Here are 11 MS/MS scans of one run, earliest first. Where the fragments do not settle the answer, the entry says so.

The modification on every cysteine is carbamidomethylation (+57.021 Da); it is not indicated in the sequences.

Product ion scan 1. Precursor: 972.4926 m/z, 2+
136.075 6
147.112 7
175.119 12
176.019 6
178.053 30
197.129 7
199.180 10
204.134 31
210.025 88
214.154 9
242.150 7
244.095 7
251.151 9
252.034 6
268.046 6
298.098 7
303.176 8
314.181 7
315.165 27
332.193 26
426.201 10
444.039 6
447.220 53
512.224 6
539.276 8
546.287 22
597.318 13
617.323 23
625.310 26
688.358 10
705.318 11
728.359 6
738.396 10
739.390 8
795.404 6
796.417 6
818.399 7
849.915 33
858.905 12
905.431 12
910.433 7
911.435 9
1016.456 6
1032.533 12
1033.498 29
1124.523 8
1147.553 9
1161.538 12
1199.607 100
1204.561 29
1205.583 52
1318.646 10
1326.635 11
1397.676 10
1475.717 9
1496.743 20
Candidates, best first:
* LITCHLGN(+0.98)GSSIAAVDQGK with an M+2 precursor, fairly confident, 90%
Fragment annotation: y1 = 147.112, a2 = 199.180, y2 = 204.134, internal-AAV = 242.150, y3-H2O = 314.181, y3-NH3 = 315.165, y3 = 332.193, y4 = 447.220, internal-ITCH = 512.224, y5 = 546.287, a5 = 597.318, y6 = 617.323, b5 = 625.310, y7 = 688.358, b6 = 738.396, b7 = 795.404, b8 = 910.433, b8 13C = 911.435, y11 = 1032.533, y12 = 1147.553, y13 = 1204.561

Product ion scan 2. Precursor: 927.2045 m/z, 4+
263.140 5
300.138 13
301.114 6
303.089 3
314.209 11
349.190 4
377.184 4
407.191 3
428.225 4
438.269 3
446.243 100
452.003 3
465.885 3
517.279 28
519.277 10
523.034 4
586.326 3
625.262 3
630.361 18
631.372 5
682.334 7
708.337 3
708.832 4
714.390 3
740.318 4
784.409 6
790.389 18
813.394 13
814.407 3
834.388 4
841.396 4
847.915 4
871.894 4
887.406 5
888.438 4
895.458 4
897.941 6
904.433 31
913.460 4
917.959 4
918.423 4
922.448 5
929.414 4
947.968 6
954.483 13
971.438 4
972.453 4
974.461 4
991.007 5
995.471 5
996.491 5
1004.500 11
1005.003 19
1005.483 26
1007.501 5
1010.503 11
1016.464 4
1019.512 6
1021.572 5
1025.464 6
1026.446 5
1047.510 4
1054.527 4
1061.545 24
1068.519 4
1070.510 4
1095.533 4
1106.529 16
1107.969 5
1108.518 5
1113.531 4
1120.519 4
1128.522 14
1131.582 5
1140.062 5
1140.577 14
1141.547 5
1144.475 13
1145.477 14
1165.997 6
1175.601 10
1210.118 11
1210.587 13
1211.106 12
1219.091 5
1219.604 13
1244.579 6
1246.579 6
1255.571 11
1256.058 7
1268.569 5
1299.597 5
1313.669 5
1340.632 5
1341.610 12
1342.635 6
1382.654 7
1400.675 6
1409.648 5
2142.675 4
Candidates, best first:
* TIVYNVN(+0.98)HETLTKEDHIISAASCTTNCLAPMAK with an M+2 precursor, tentative, 40%
* TIVYN(+0.98)VNHETLTKEDHIISAASCTTNCLAPMAK with an M+2 precursor, doubtful, 35%
* TIVYNVNHETLTKEDHIISAASCTTNCLAPMAK with an M+3 precursor, doubtful, 15%
Either deamidation, or the instrument picked a heavier isotope.
Fragment annotation for the leading candidate: internal-VY = 263.140, internal-APM = 300.138, b3 = 314.209, y3 = 349.190, internal-VYN = 377.184, y4 = 446.243, y5 = 517.279, y11-NH3^2 = 625.262, y6 = 630.361, b21^3 = 784.409, y7 = 790.389, y8-NH3 = 887.406, y8 = 904.433, precursor-NH3^4 = 922.448, b17-NH3^2 = 996.491, b17^2 = 1005.003, y9 = 1005.483, b27^3 = 1025.464, b18^2 = 1061.545, y10 = 1106.529, b20-H2O^2 = 1131.582, b20^2 = 1140.577, b22-NH3^2 = 1211.106, b22^2 = 1219.604, b25^2 = 1400.675

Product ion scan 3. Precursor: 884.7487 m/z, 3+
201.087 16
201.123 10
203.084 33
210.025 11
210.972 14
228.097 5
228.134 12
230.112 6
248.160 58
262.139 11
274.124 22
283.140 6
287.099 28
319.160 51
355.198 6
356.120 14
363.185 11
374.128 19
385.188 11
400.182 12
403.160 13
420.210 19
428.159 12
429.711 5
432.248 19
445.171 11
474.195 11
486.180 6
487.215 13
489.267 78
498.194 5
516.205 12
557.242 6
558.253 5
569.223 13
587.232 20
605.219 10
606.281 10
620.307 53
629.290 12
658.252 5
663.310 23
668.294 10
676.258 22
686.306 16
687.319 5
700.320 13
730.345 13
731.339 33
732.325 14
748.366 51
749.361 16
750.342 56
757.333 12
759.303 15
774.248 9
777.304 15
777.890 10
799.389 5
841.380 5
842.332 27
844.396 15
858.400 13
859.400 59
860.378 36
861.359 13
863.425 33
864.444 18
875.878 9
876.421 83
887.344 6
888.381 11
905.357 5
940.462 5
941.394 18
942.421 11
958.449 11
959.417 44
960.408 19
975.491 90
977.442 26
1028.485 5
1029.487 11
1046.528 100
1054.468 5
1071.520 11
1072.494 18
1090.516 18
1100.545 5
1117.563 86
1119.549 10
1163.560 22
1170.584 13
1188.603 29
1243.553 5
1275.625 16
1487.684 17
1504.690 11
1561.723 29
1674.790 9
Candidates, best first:
* AMAESDATTVIGGGDSAAAVQQMGLGDK with an M+1 precursor, confident, 99%
Fragment annotation: internal-AE = 201.087, internal-TV = 201.123, b2 = 203.084, internal-VQ = 228.134, internal-SAA = 230.112, y2 = 262.139, b3 = 274.124, internal-GGGD = 287.099, y3 = 319.160, b4 = 403.160, y8-H2O^2 = 429.711, y4 = 432.248, y5 = 489.267, b6 = 605.219, y6 = 620.307, b7-H2O = 658.252, b7 = 676.258, y14-NH3^2 = 687.319, y7-H2O = 730.345, y7-NH3 = 731.339, y7 = 748.366, b8-H2O = 759.303, b8 = 777.304, y8-H2O = 858.400, y8-NH3 = 859.400, y8 = 876.421, y9-NH3 = 958.449, b10-H2O = 959.417, y9 = 975.491, y10-NH3 = 1029.487, y10 = 1046.528, b11-H2O = 1072.494, b11 = 1090.516, y11-NH3 = 1100.545, y11 = 1117.563, y12-H2O = 1170.584, y12 = 1188.603, b14-H2O = 1243.553, y13 = 1275.625, y16-NH3 = 1487.684, y16 = 1504.690, y17 = 1561.723, y18 = 1674.790

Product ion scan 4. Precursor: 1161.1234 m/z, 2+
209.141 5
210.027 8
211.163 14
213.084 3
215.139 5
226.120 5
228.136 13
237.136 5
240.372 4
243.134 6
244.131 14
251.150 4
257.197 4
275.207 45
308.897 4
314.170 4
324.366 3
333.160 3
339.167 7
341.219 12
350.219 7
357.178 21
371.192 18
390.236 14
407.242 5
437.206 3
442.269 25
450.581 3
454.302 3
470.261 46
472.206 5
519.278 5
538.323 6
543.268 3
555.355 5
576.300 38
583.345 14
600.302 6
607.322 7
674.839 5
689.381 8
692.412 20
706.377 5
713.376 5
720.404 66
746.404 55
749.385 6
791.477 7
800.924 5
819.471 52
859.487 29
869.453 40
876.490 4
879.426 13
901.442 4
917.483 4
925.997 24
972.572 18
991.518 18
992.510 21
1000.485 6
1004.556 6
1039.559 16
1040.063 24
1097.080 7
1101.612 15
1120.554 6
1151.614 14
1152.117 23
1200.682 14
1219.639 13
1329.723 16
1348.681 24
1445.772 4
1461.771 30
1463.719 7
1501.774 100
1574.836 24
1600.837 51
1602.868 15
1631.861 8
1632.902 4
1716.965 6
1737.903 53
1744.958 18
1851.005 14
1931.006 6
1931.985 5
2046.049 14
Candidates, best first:
* IEAGVIHVGDEVEILGLGEDKK with an M+1 precursor, confident, 99%
Fragment annotation: internal-HV-CO = 209.141, a2 = 215.139, internal-AGV = 228.136, internal-HV = 237.136, b2 = 243.134, internal-DK = 244.131, internal-IH = 251.150, y2-H2O = 257.197, y2 = 275.207, b3 = 314.170, internal-AGVI = 341.219, internal-VIH = 350.219, internal-EAGV = 357.178, b4 = 371.192, y3 = 390.236, internal-GVIH = 407.242, a5 = 442.269, b5 = 470.261, y4 = 519.278, y5 = 576.300, b6 = 583.345, b13^2 = 674.839, y6 = 689.381, a7 = 692.412, b7 = 720.404, y7 = 746.404, a8 = 791.477, y15^2 = 800.924, b8 = 819.471, y8 = 859.487, y16^2 = 869.453, b9 = 876.490, y17-NH3^2 = 917.483, y17^2 = 925.997, y9 = 972.572, b10 = 991.518, y20^2 = 1039.559, y20^2 13C = 1040.063, y10 = 1101.612, b11 = 1120.554, precursor-H2O^2 = 1151.614, precursor-NH3^2 = 1152.117, y11 = 1200.682, b12 = 1219.639, y12 = 1329.723, b13 = 1348.681, b14 = 1461.771, y14 = 1501.774, b15 = 1574.836, y15 = 1600.837, b16 = 1631.861, y16 = 1737.903, b17 = 1744.958, b19 = 1931.006, b20 = 2046.049

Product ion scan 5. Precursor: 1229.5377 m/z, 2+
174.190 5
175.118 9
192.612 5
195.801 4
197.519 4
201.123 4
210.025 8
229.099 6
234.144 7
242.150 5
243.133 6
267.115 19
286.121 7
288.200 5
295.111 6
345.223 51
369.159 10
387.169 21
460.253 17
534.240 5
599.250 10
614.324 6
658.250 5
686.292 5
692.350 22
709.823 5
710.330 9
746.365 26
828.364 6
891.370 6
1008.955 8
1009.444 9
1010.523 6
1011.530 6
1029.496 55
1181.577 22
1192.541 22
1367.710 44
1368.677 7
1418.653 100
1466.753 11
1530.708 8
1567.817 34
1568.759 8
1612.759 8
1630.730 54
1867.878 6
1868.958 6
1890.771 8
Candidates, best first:
* YMFPMGTPDPEYPADASQN(+0.98)GIR, confident, 99%
Fragment annotation: y1 = 175.118, internal-PM = 229.099, a2 = 267.115, internal-PMG = 286.121, y2 = 288.200, b2 = 295.111, y3 = 345.223, internal-PMGT = 387.169, y4 = 460.253, internal-PMGTPD = 599.250, y13^2 = 709.823, y13^2 13C = 710.330, y7 = 746.365, y19^2 = 1008.955, y10 = 1029.496, y11 = 1192.541, y13 = 1418.653, y15 = 1630.730

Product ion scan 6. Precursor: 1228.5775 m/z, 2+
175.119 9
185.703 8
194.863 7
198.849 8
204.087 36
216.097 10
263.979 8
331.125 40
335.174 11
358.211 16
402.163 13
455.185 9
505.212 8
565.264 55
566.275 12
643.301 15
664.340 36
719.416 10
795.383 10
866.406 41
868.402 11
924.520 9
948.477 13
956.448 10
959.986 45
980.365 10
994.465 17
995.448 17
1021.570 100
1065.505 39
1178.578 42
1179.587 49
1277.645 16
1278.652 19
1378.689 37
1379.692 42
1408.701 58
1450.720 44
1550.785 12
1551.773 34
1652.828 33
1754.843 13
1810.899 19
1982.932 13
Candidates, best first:
* TNDAAGDGTTTATVLAQ(+0.98)AMVTEGMK with an M+1 precursor, fairly confident, 85%
Fragment annotation: b2 = 216.097, b3 = 331.125, y3 = 335.174, b4 = 402.163, b5-H2O = 455.185, y5 = 565.264, y6 = 664.340, y7 = 795.383, y8 = 866.406, y9 = 995.448, y11 = 1179.587, y12 = 1278.652, y13 = 1379.692, y14 = 1450.720, y15 = 1551.773, y16 = 1652.828, y18 = 1810.899, y20 = 1982.932

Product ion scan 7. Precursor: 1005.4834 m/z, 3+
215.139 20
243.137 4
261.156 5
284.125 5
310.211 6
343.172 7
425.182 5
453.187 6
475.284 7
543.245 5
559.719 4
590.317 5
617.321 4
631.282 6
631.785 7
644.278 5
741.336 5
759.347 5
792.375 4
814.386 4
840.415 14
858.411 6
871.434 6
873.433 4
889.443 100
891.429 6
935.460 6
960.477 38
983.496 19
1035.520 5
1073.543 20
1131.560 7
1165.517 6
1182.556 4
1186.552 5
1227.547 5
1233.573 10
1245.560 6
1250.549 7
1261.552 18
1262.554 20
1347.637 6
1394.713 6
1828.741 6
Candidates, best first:
* TLTAEDQVISAASCTTNCLAPM(+15.99)ADTLNK with an M+2 precursor, leaning, 80%
* TLTAEDQVISAASCTTN(+0.98)CLAPM(+15.99)ADTLNK with an M+1 precursor, doubtful, 5%
Either deamidation, or the instrument picked a heavier isotope.
Fragment annotation for the leading candidate: b2 = 215.139, y2 = 261.156, y4 = 475.284, y5 = 590.317, b6 = 631.282, b7-H2O = 741.336, b7 = 759.347, b8-H2O = 840.415, b8 = 858.411, y22-H2O^2 = 1182.556

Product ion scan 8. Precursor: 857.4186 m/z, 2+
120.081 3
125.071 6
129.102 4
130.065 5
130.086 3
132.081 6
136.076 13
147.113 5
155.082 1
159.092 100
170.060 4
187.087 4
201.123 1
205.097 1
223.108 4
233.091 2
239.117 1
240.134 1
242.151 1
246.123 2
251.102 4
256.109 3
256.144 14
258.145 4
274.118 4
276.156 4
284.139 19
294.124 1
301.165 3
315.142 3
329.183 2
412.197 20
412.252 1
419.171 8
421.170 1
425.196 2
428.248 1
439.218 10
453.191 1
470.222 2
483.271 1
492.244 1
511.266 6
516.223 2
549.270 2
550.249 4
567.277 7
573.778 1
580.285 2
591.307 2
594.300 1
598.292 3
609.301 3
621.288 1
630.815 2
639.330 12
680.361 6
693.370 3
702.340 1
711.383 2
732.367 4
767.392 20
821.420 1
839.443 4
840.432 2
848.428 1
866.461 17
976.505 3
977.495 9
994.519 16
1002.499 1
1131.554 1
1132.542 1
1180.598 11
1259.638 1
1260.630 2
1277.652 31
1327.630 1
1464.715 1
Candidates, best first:
* YSWPWQVSLQYEK, confident, 99%
Fragment annotation: y1-H2O = 129.102, y1-NH3 = 130.086, Y immonium = 136.076, y1 = 147.113, W immonium = 159.092, internal-SL = 201.123, a2 = 223.108, b2-H2O = 233.091, internal-LQ = 242.151, internal-SW-CO = 246.123, b2 = 251.102, internal-SW-H2O = 256.109, internal-WP-CO = 256.144, y2-H2O = 258.145, internal-SW = 274.118, y2 = 276.156, internal-WP = 284.139, internal-WQ = 315.142, internal-SLQ = 329.183, internal-PWQ = 412.197, b3-H2O = 419.171, internal-QYE = 421.170, internal-QVSL = 428.248, y3 = 439.218, internal-SLQY = 492.244, internal-PWQV = 511.266, b4-H2O = 516.223, y4-H2O = 549.270, y4-NH3 = 550.249, y4 = 567.277, y10-NH3^2 = 630.815, y10^2 = 639.330, y5 = 680.361, internal-PWQVSL = 711.383, y11^2 = 732.367, y6 = 767.392, y7 = 866.461, y8-H2O = 976.505, y8-NH3 = 977.495, y8 = 994.519, y9 = 1180.598, y10-H2O = 1259.638, y10-NH3 = 1260.630, y10 = 1277.652

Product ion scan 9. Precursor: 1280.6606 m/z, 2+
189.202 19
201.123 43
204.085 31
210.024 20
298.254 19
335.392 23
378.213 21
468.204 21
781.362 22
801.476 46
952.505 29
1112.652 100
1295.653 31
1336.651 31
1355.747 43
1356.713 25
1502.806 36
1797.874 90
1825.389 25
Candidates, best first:
* TVVWN(+0.98)GPM(+15.99)GVFENPTLAAGTLAVAK, tentative, 55%
Fragment annotation: b2 = 201.123, y9 = 801.476, y12 = 1112.652, y14 = 1355.747, y15 = 1502.806

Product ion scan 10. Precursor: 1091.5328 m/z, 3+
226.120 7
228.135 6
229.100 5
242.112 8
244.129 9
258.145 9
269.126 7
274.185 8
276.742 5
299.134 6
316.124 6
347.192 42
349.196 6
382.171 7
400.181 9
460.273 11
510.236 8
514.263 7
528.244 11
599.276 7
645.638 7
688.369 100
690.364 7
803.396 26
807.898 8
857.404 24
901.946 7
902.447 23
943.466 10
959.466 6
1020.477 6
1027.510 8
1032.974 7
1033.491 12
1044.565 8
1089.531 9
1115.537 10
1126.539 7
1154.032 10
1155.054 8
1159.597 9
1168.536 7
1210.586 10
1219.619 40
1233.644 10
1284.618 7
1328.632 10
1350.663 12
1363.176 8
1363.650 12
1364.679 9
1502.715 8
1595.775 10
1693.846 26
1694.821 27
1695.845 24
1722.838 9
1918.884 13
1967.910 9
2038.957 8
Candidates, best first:
* GTTGTQASFLELFDGDQETIDKIDPMIAEK with an M+2 precursor, leaning, 80%
* GTTGTQASFLELFDGDQ(+0.98)ETIDKIDPMIAEK with an M+1 precursor, doubtful, 5%
Either deamidation, or the instrument picked a heavier isotope.
Fragment annotation for the leading candidate: b3-H2O = 242.112, y2-H2O = 258.145, b4-H2O = 299.134, y3 = 347.192, b5-H2O = 400.181, y4 = 460.273, b6-H2O = 528.244, b7-H2O = 599.276, y6 = 688.369, y7 = 803.396, y16^2 = 901.946, y16^2 13C = 902.447, y17^2 = 959.466, y18^2 = 1032.974, y9 = 1044.565, y19^2 = 1089.531, y10 = 1159.597, y21^2 = 1210.586, y24^2 = 1363.176

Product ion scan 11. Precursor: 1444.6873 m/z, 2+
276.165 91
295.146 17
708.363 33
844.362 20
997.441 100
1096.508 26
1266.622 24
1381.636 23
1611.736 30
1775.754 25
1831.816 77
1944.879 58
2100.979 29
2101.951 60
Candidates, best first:
* EASEGELAGVLGYTEDAVVSSDFLGDTR with an M+1 precursor, fairly confident, 90%
Fragment annotation: y2 = 276.165, y6 = 708.363, b9 = 844.362, y9 = 997.441, y10 = 1096.508, y12 = 1266.622, y13 = 1381.636, y15 = 1611.736, y17 = 1831.816, y18 = 1944.879, y20 = 2100.979

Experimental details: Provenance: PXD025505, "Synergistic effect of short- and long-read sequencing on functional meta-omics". Conditions of this sample: organism: human gut metagenome; material: feces; clinical group: healthy; extract: protein fraction from sequential DNA/RNA/protein extraction, in-gel tryptic digest. Enzyme used for proteolysis: trypsin. The data come from Q Exactive HF.